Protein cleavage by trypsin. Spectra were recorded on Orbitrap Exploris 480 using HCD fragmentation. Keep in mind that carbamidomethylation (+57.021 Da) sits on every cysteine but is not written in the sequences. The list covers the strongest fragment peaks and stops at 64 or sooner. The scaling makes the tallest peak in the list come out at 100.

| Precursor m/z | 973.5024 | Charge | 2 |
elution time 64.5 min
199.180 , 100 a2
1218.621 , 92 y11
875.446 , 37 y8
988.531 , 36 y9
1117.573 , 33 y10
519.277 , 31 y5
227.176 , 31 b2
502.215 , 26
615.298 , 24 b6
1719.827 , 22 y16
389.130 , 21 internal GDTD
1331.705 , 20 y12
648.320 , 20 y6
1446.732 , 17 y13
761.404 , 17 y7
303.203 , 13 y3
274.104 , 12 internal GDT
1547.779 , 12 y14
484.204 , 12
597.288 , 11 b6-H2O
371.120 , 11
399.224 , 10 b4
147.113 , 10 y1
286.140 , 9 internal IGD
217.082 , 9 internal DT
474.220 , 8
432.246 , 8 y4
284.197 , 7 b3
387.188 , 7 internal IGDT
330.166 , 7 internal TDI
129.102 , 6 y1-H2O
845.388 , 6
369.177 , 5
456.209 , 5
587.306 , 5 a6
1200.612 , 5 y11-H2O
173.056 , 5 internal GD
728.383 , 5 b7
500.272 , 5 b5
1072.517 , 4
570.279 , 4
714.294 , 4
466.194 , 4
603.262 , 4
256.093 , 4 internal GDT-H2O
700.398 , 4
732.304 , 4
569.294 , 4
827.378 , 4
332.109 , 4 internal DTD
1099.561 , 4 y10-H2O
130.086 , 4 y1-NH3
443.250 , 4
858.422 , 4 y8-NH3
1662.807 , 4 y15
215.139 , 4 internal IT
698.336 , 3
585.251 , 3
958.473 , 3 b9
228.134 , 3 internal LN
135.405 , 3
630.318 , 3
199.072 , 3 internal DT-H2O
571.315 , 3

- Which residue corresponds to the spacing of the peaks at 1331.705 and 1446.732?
  A gap of 115.027 fits aspartate (D), residue mass 115.027.

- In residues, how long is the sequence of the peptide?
  Residue count: 18.

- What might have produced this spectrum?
  * LIGDTDITELNLESEGVK (confidence 99%)

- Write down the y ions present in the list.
  y1, y3, y4, y5, y6, y7, y8, y9, y10, y11, y12, y13, y14, y15 and y16.

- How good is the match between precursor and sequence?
  m/z (calc) = 973.5019; error = +0.6 ppm.